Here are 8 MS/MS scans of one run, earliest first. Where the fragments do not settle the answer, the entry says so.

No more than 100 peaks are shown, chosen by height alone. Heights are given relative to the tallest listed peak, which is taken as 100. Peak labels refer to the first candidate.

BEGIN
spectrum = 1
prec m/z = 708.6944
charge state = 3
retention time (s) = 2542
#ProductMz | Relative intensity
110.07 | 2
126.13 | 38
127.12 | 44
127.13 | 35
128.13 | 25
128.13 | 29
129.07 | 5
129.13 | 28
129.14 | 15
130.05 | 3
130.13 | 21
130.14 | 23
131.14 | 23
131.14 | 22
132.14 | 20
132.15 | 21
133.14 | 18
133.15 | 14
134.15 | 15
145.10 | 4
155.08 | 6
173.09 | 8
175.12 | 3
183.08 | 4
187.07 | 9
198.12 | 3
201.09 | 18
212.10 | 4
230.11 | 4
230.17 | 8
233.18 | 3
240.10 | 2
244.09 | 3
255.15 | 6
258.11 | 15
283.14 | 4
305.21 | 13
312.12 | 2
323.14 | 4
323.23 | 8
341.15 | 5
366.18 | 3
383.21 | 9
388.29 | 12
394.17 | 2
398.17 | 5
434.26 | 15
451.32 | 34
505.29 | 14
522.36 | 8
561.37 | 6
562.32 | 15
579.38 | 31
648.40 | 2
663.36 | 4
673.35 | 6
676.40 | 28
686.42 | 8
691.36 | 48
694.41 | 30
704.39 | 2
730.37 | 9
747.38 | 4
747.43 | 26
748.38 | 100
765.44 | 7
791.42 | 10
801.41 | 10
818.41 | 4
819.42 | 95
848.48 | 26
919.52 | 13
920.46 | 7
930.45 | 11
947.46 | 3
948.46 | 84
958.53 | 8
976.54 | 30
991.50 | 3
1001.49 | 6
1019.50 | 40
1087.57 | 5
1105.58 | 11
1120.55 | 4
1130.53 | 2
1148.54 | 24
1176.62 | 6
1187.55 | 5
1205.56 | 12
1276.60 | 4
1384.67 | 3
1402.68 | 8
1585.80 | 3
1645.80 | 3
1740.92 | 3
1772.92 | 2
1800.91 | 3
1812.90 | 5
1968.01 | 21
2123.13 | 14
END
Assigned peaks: no assignments
Top hit: unknown
Neutral mass: 2123.061 Da

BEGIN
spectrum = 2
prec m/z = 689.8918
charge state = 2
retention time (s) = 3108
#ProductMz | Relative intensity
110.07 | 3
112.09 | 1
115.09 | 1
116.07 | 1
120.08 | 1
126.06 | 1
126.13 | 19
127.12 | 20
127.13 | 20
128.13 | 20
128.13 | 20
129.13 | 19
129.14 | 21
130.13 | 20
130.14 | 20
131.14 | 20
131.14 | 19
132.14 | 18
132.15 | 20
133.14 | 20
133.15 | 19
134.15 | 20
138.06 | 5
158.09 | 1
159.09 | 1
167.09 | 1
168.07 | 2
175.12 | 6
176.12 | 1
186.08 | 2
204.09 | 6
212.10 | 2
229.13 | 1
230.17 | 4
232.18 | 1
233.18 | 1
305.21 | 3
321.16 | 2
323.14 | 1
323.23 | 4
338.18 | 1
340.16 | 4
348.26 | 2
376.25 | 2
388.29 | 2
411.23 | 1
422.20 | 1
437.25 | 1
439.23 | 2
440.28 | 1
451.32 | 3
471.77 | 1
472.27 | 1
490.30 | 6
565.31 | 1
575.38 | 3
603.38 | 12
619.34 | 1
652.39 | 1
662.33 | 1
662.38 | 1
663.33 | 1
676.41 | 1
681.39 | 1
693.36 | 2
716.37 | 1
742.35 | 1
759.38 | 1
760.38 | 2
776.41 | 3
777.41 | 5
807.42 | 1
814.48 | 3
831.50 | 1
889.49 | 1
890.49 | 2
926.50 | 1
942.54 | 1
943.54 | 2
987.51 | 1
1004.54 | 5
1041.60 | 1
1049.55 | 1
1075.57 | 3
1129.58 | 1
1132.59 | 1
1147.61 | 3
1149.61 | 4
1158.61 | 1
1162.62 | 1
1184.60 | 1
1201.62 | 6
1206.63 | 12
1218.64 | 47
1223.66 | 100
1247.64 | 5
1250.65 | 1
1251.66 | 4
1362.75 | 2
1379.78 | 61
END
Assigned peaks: 175.12: y(1) +R; 338.18: y(2) +Y; 437.25: y(3) +V; 565.31: y(4) +Q; 776.41: y(6) +PN; 889.49: y(7) +L; 376.25: b(1) +[TMTpro]-A; 490.30: b(2) +N; 603.38: b(3) +L; 814.48: b(5) +PN; 942.54: b(6) +Q; 1041.60: b(7) +V; 158.09: y(1)-NH3; 321.16: y(2)-NH3; 662.33: y(5)-NH3; 759.38: y(6)-NH3; 348.26: a(1); 575.38: a(3); 112.09: R-NH3 immonium; 305.21: intact tag; 126.13: tag reporter; 127.12: tag reporter; 127.13: tag reporter; 128.13: tag reporter; 128.13: tag reporter; 129.13: tag reporter; 129.14: tag reporter; 130.13: tag reporter; 130.14: tag reporter; 131.14: tag reporter; 131.14: tag reporter; 132.14: tag reporter; 132.15: tag reporter; 133.14: tag reporter; 133.15: tag reporter; 134.15: tag reporter; 176.12: y(1) isotope
Top hit: [TMTpro]-ANLPNQVYR
Match probability: 0.90
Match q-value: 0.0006; Neutral mass: 1377.769 Da; Termini: one end was not made by the enzyme; Order not fixed by the main ion series: P4-N5

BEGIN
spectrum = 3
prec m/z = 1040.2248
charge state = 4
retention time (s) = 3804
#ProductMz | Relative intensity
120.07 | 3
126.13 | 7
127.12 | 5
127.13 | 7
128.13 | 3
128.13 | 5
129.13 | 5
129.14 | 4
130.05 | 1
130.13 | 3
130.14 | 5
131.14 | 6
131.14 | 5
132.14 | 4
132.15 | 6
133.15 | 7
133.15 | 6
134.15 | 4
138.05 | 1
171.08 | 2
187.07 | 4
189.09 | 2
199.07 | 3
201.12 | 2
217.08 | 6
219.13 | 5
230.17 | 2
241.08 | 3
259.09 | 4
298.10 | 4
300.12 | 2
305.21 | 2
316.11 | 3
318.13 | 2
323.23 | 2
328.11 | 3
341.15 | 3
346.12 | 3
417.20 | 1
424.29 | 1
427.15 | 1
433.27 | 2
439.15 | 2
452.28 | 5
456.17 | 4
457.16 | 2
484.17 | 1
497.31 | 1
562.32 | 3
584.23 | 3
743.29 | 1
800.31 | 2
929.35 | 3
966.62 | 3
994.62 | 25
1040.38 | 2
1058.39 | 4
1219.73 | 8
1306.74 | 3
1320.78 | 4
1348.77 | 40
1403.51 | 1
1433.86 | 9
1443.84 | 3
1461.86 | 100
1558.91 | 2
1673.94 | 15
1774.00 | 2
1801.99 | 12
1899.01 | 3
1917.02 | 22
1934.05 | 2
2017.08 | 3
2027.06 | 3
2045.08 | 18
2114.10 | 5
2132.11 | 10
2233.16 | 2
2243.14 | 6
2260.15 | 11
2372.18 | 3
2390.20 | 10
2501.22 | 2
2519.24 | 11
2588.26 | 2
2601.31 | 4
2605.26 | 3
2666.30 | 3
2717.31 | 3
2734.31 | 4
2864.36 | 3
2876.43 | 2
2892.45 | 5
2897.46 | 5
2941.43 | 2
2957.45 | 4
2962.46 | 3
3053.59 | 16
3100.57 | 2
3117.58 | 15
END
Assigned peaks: 120.07: y(1) +T; 219.13: y(2) +V; 433.27: b(1) +[TMTpro]-Q; 562.32: b(2) +E; 994.62: b(3) +K[TMTpro]; 1219.73: b(5) +PQ; 1348.77: b(6) +E; 1461.86: b(7) +L; 1558.91: b(8) +P; 1673.94: b(9) +D; 1801.99: b(10) +Q; 1917.02: b(11) +D; 2045.08: b(12) +Q; 2132.11: b(13) +S; 2390.20: b(15) +EE; 2519.24: b(16) +E; 2864.36: b(19) +SEE; 201.12: y(2)-H2O; 417.20: y(4)-H2O; 1443.84: b(7)-H2O; 1899.01: b(11)-H2O; 2027.06: b(12)-H2O; 2114.10: b(13)-H2O; 2243.14: b(14)-H2O; 2372.18: b(15)-H2O; 2501.22: b(16)-H2O; 2588.26: b(17)-H2O; 2717.31: b(18)-H2O; 966.62: a(3); 1320.78: a(6); 1433.86: a(7); 1774.00: a(10); 2017.08: a(12); 171.08: TS-H2O internal; 187.07: EG internal; 189.09: TS internal; 199.07: SE-H2O internal; 217.08: SE internal; 241.08: EE-H2O internal; 259.09: EE internal; 298.10: EEG-H2O internal; 300.12: TSE-H2O internal; 316.11: EEG internal; 318.13: TSE internal; 328.11: SEE-H2O internal; 341.15: PDQ internal; 346.12: SEE internal; 456.17: PDQD internal; 584.23: PDQDQ internal; 305.21: intact tag; 126.13: tag reporter; 127.12: tag reporter; 127.13: tag reporter; 128.13: tag reporter; 128.13: tag reporter; 129.13: tag reporter; 129.14: tag reporter; 130.13: tag reporter; 130.14: tag reporter; 131.14: tag reporter; 131.14: tag reporter; 132.14: tag reporter; 132.15: tag reporter; 133.15: tag reporter; 133.15: tag reporter; 134.15: tag reporter
Top hit: [TMTpro]-QEK[TMTpro]PQELPDQDQSEEESEEGEEGEEGATSEVT
Match probability: 0.99
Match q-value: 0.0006; Protein match: Secretogranin-1 (Chgb, O35314); Neutral mass: 4156.870 Da; Termini: one end was not made by the enzyme; Order not fixed by the main ion series: P4-Q5, S17-E19, G20-E30

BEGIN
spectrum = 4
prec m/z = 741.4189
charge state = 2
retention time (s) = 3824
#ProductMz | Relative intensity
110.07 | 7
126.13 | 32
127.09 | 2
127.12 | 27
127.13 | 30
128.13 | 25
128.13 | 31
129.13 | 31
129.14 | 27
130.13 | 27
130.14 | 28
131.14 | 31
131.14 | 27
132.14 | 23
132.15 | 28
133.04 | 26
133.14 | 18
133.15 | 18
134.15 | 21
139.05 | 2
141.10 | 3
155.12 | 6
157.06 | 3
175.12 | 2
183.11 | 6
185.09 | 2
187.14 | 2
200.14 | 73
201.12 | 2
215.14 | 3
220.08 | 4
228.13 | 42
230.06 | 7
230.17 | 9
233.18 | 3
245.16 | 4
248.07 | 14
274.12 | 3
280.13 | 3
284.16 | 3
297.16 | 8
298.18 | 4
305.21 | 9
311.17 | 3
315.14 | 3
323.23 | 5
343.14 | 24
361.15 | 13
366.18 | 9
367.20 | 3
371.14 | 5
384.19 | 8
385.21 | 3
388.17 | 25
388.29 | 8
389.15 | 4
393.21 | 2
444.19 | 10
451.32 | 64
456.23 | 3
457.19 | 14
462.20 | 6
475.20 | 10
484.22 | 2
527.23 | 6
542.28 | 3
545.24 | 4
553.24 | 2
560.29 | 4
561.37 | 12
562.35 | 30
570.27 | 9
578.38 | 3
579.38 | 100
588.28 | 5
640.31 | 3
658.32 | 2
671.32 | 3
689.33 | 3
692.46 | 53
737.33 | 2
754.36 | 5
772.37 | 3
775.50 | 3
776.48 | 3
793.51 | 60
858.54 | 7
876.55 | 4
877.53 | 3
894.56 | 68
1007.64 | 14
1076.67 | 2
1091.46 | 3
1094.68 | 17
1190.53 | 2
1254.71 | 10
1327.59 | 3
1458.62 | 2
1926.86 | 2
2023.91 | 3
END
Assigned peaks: 451.32: y(1) +K[TMTpro]; 579.38: y(2) +Q; 692.46: y(3) +I; 793.51: y(4) +T; 894.56: y(5) +T; 1007.64: y(6) +L; 1094.68: y(7) +S; 1254.71: y(8) +C[Carbamidomethyl]; 228.13: b(2) +NI; 388.17: b(3) +C[Carbamidomethyl]; 475.20: b(4) +S; 588.28: b(5) +L; 689.33: b(6) +T; 561.37: y(2)-H2O; 562.35: y(2)-NH3; 775.50: y(4)-H2O; 776.48: y(4)-NH3; 876.55: y(5)-H2O; 877.53: y(5)-NH3; 1076.67: y(7)-H2O; 371.14: b(3)-NH3; 457.19: b(4)-H2O; 570.27: b(5)-H2O; 671.32: b(6)-H2O; 772.37: b(7)-H2O; 200.14: a(2); 560.29: a(5); 183.11: SL-H2O internal; 187.14: LT-CO internal; 201.12: SL internal; 215.14: LT internal; 220.08: C[Carbamidomethyl]S-CO internal; 230.06: C[Carbamidomethyl]S-H2O internal; 248.07: C[Carbamidomethyl]S internal; 274.12: IC[Carbamidomethyl] internal; 343.14: IC[Carbamidomethyl]S-H2O internal; 361.15: IC[Carbamidomethyl]S internal; 462.20: C[Carbamidomethyl]SLT internal; 133.04: C(cam) immonium; 305.21: intact tag; 126.13: tag reporter; 127.12: tag reporter; 127.13: tag reporter; 128.13: tag reporter; 128.13: tag reporter; 129.13: tag reporter; 129.14: tag reporter; 130.13: tag reporter; 130.14: tag reporter; 131.14: tag reporter; 131.14: tag reporter; 132.14: tag reporter; 132.15: tag reporter; 133.14: tag reporter; 133.15: tag reporter; 134.15: tag reporter
Top hit: NIC[Carbamidomethyl]SLTTIQK[TMTpro]
Match probability: 0.99
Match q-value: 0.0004; Protein match: WD repeat domain phosphoinositide-interacting protein 2 (Wipi2, Q6AY57); Neutral mass: 1480.823 Da; Order not fixed by the main ion series: N1-I2

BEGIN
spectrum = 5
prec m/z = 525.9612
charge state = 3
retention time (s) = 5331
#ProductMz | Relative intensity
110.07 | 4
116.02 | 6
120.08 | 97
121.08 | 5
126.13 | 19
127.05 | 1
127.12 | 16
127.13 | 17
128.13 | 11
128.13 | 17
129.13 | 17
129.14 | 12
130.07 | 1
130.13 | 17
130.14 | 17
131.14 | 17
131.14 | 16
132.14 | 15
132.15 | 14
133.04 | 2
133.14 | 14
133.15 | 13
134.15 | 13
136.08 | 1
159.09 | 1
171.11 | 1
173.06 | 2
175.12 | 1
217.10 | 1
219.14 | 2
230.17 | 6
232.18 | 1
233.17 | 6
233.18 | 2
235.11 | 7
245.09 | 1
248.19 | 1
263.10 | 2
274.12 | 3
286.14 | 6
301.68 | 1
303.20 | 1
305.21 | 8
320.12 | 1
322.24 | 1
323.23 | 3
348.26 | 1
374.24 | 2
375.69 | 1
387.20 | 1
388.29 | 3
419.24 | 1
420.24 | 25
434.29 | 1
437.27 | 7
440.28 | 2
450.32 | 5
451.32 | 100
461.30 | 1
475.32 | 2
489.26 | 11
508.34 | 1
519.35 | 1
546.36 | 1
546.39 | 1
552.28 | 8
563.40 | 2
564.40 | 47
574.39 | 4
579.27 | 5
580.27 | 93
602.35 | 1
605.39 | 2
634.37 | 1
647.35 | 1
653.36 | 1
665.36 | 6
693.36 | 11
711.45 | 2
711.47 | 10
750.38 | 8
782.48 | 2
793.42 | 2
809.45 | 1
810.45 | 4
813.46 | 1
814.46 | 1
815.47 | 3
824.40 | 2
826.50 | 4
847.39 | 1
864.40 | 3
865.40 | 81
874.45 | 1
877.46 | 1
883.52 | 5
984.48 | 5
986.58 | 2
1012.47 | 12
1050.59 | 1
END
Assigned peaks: 451.32: y(1) +K[TMTpro]; 564.40: y(2) +L; 711.47: y(3) +F; 826.50: y(4) +D; 883.52: y(5) +G; 420.24: b(1) +[TMTpro]-N[Deamidated]; 580.27: b(2) +C[Carbamidomethyl]; 693.36: b(3) +I; 750.38: b(4) +G; 865.40: b(5) +D; 1012.47: b(6) +F; 434.29: y(1)-NH3; 546.39: y(2)-H2O; 847.39: b(5)-H2O; 552.28: a(2); 665.36: a(3); 984.48: a(6); 171.11: IG internal; 173.06: GD internal; 235.11: DF-CO internal; 263.10: DF internal; 286.14: IGD internal; 320.12: GDF internal; 120.08: F immonium; 133.04: C(cam) immonium; 305.21: intact tag; 126.13: tag reporter; 127.12: tag reporter; 127.13: tag reporter; 128.13: tag reporter; 128.13: tag reporter; 129.13: tag reporter; 129.14: tag reporter; 130.13: tag reporter; 130.14: tag reporter; 131.14: tag reporter; 131.14: tag reporter; 132.14: tag reporter; 132.15: tag reporter; 133.14: tag reporter; 133.15: tag reporter; 134.15: tag reporter; 121.08: F immonium isotope
Top hit: [TMTpro]-N[Deamidated]C[Carbamidomethyl]IGDFLK[TMTpro]
Match probability: 0.99
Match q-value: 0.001; Protein match: Cullin-associated NEDD8-dissociated protein 1 (Cand1, P97536); Neutral mass: 1574.862 Da; Order not fixed by the main ion series: none

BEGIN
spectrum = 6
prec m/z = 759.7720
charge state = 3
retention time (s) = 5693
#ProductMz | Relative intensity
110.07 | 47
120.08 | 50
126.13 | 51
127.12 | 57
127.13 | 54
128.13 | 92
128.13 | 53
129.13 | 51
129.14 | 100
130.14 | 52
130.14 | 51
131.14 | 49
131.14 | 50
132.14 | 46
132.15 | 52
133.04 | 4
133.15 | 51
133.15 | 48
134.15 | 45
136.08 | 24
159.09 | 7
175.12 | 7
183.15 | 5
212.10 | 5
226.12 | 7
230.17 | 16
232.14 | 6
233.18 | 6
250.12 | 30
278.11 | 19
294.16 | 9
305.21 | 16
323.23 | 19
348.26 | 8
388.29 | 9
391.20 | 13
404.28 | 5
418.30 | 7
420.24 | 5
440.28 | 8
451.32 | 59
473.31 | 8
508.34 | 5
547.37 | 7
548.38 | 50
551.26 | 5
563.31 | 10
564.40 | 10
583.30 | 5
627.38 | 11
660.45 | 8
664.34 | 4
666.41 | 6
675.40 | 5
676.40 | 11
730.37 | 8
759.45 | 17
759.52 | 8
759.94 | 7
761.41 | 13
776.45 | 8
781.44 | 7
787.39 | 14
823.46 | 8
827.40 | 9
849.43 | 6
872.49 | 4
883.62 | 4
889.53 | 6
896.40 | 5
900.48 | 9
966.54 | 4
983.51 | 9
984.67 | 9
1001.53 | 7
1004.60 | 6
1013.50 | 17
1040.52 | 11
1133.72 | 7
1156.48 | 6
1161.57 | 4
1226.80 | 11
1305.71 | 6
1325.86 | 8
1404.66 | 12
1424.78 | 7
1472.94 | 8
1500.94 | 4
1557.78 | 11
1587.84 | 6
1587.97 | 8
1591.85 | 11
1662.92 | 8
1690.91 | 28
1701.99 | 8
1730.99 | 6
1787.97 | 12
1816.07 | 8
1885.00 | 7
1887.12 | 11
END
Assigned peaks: 451.32: y(1) +K[TMTpro]; 883.62: y(2) +K[TMTpro]; 984.67: y(3) +T; 1226.80: y(5) +EL; 1325.86: y(6) +V; 1472.94: y(7) +F; 1587.97: y(8) +D; 1816.07: y(10) +LD; 1887.12: y(11) +A; 278.11: b(2) +NY; 391.20: b(3) +I; 250.12: a(2); 120.08: F immonium; 136.08: Y immonium; 305.21: intact tag; 126.13: tag reporter; 127.12: tag reporter; 127.13: tag reporter; 128.13: tag reporter; 128.13: tag reporter; 129.13: tag reporter; 129.14: tag reporter; 130.14: tag reporter; 130.14: tag reporter; 131.14: tag reporter; 131.14: tag reporter; 132.14: tag reporter; 132.15: tag reporter; 133.15: tag reporter; 133.15: tag reporter; 134.15: tag reporter
Top hit: NYIALDDFVELTK[TMTpro]K[TMTpro]
Match probability: 0.99
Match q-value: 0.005; Protein match: Wolframin ER transmembrane glycoprotein (Wfs1, E9PT53); Neutral mass: 2276.294 Da; Order not fixed by the main ion series: N1-Y2, L5-D6, E10-L11

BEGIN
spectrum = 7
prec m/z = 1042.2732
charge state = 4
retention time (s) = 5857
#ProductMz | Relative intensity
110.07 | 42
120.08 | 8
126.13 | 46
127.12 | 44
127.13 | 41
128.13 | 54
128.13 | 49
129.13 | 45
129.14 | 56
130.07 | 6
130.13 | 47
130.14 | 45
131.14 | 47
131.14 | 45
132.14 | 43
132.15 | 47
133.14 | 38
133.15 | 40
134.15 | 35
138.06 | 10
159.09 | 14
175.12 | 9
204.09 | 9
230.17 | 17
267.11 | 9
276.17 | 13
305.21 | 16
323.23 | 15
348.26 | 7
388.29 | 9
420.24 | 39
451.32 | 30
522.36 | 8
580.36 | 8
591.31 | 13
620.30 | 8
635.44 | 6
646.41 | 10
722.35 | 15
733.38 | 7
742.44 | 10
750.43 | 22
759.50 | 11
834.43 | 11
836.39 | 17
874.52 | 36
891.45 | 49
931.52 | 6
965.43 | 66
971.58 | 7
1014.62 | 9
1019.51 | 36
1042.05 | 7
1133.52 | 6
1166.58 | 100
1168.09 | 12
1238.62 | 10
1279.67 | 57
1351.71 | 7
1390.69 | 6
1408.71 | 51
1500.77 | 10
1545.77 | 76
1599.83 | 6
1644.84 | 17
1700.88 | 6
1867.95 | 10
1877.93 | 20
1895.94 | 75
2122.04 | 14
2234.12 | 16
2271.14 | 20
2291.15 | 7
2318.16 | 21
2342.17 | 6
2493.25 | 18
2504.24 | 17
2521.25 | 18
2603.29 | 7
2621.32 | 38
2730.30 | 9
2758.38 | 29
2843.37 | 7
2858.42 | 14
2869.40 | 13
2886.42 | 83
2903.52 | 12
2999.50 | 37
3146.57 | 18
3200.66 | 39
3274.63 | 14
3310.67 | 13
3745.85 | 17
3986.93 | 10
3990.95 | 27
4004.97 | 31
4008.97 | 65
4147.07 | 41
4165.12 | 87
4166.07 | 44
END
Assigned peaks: 175.12: y(1) +R; 276.17: y(2) +T; 620.30: y(5) +TNE; 733.38: y(6) +L; 834.43: y(7) +T; 891.45: y(8) +G; 1019.51: y(9) +Q; 1166.58: y(10) +F; 1279.67: y(11) +I; 1408.71: y(12) +E; 1545.77: y(13) +H; 1644.84: y(14) +V; 2271.14: y(19); 420.24: b(1) +[TMTpro]-N[Deamidated]; 591.31: b(3) +GN; 722.35: b(4) +M; 836.39: b(5) +N; 965.43: b(6) +E; 1133.52: b(8) +PA; 1895.94: b(12); 2122.04: b(14) +PE; 2621.32: b(18); 2758.38: b(19) +H; 1500.77: b(21)++ +EI; 1390.69: y(12)-H2O; 1877.93: b(12)-H2O; 2318.16: b(16)-H2O; 2504.24: b(17)-H2O; 2869.40: b(20)-H2O; 1867.95: a(12); 4166.07: precursor; 267.11: HE internal; 931.52: PAENSK[TMTpro] internal; 110.07: H immonium; 120.08: F immonium; 159.09: W immonium; 305.21: intact tag; 126.13: tag reporter; 127.12: tag reporter; 127.13: tag reporter; 128.13: tag reporter; 128.13: tag reporter; 129.13: tag reporter; 129.14: tag reporter; 130.13: tag reporter; 130.14: tag reporter; 131.14: tag reporter; 131.14: tag reporter; 132.14: tag reporter; 132.15: tag reporter; 133.14: tag reporter; 133.15: tag reporter; 134.15: tag reporter
Top hit: [TMTpro]-N[Deamidated]GNMNEPAENSK[TMTpro]PELTWVHEIFQGTLTNETR
Match probability: 0.99
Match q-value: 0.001; Protein match: Ubiquitin carboxyl-terminal hydrolase 46 (Usp46, F1M625); Neutral mass: 4165.064 Da; Order not fixed by the main ion series: G2-N3, P7-A8, E9-K12, P13-E14, L15-W17, T27-E29

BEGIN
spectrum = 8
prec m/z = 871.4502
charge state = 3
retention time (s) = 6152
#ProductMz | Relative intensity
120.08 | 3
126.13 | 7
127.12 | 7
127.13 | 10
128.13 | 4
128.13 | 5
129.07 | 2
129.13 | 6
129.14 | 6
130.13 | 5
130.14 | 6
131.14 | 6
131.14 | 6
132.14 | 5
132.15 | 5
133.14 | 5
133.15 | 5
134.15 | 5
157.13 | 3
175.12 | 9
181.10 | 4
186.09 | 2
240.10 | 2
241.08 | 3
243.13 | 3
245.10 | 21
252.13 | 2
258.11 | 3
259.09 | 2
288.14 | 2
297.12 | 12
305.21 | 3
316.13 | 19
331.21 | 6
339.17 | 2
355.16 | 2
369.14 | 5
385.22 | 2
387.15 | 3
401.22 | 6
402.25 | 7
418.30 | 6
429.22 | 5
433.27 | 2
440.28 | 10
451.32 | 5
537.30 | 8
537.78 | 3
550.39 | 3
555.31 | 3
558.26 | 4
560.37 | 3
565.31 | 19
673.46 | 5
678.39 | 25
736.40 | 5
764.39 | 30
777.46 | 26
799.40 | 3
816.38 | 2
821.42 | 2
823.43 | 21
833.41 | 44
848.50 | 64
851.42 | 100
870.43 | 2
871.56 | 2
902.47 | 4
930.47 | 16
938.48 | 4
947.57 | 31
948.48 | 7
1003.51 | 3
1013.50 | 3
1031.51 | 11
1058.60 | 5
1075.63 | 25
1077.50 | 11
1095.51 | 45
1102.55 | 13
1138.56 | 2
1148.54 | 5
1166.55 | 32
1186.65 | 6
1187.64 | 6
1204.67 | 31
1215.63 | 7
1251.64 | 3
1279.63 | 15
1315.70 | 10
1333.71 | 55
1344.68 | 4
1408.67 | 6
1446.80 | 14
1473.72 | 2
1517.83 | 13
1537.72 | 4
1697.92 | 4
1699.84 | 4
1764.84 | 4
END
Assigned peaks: 175.12: y(1) +R; 331.21: y(3) +GV; 402.25: y(4) +A; 565.31: y(5) +Y; 678.39: y(6) +I; 777.46: y(7) +V; 848.50: y(8) +A; 947.57: y(9) +V; 1075.63: y(10) +Q; 1204.67: y(11) +E; 1333.71: y(12) +E; 1446.80: y(13) +I; 1517.83: y(14) +A; 433.27: b(1) +[TMTpro]-Q; 764.39: b(4) +GQ[Ammonia-loss]Y; 851.42: b(5) +S; 948.48: b(6) +P; 1095.51: b(7) +M[Oxidation]; 1166.55: b(8) +A; 1279.63: b(9) +I; 1408.67: b(10) +E; 1537.72: b(11) +E; 1764.84: b(13) +QV; 385.22: y(4)-NH3; 1058.60: y(10)-NH3; 1186.65: y(11)-H2O; 1187.64: y(11)-NH3; 1315.70: y(12)-H2O; 1697.92: y(16)-CH4SO; 833.41: b(5)-H2O; 930.47: b(6)-H2O; 1031.51: b(7)-CH4SO; 1077.50: b(7)-H2O; 1102.55: b(8)-CH4SO; 1148.54: b(8)-H2O; 1215.63: b(9)-CH4SO; 1344.68: b(10)-CH4SO; 1473.72: b(11)-CH4SO; 736.40: a(4); 823.43: a(5); 1138.56: a(8); 1251.64: a(9); 129.07: AG internal; 240.10: EQ-H2O internal; 241.08: EE-H2O internal; 243.13: IE internal; 245.10: PM[Oxidation] internal; 258.11: EQ internal; 259.09: EE internal; 316.13: PM[Oxidation]A internal; 369.14: EEQ-H2O internal; 387.15: EEQ internal; 429.22: PM[Oxidation]AI internal; 558.26: PM[Oxidation]AIE internal; 305.21: intact tag; 126.13: tag reporter; 127.12: tag reporter; 127.13: tag reporter; 128.13: tag reporter; 128.13: tag reporter; 129.13: tag reporter; 129.14: tag reporter; 130.13: tag reporter; 130.14: tag reporter; 131.14: tag reporter; 131.14: tag reporter; 132.14: tag reporter; 132.15: tag reporter; 133.14: tag reporter; 133.15: tag reporter; 134.15: tag reporter
Top hit: [TMTpro]-QGQ[Ammonia-loss]YSPM[Oxidation]AIEEQVAVIYAGVR
Match probability: 0.65
Neutral mass: 2611.329 Da

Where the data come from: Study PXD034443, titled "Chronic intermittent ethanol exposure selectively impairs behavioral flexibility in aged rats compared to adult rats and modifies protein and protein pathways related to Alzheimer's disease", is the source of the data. The analysed material came from Rattus norvegicus. Sample details: material: hippocampus; time: young adult (8 weeks old at start); tmt mix: ethanol gavage and water gavage rats; fraction: 3. Proteolysis was carried out with trypsin. The measurements were made on Q Exactive HF.